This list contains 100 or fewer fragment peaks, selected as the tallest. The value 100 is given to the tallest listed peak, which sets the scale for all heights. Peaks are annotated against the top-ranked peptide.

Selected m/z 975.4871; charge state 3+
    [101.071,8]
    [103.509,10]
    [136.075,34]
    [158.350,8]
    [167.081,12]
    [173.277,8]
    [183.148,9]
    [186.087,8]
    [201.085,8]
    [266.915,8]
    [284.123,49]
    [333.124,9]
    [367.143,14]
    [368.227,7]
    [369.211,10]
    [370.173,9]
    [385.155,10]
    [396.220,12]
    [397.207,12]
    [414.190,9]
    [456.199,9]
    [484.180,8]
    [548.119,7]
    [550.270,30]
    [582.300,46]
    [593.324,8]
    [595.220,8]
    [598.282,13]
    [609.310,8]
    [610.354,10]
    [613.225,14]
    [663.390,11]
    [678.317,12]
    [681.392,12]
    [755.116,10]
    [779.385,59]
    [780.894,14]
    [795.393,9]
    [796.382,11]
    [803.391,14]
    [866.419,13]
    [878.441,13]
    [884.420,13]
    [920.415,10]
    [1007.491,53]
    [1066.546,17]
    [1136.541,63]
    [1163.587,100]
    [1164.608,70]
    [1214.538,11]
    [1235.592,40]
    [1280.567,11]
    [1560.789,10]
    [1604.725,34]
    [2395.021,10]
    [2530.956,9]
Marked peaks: 550.27 (y4), 779.39 (y6), 878.44 (y7), 1007.49 (y8), 1136.54 (y9), 1235.59 (y10), 884.42 (y15^2), 186.09 (b2), 396.22 (b4), 610.35 (b6), 681.39 (b7), 609.31 (y10-H2O^2), 593.32 (b6-NH3), 663.39 (b7-H2O), 368.23 (a4), 370.17 (internal-PSNA), 598.28 (internal-PSNAVE), 101.07 (immonium Q), 136.08 (immonium Y)
Match: ANPLLTAVTFEYPSNAVEEVTQNNFR
P(correct): 90%
Explained intensity: 39%
Observed mass: 2923.439 Da

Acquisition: The biological material was derived from Homo sapiens. Experimental condition: fraction: 03. Dissociation method: HCD.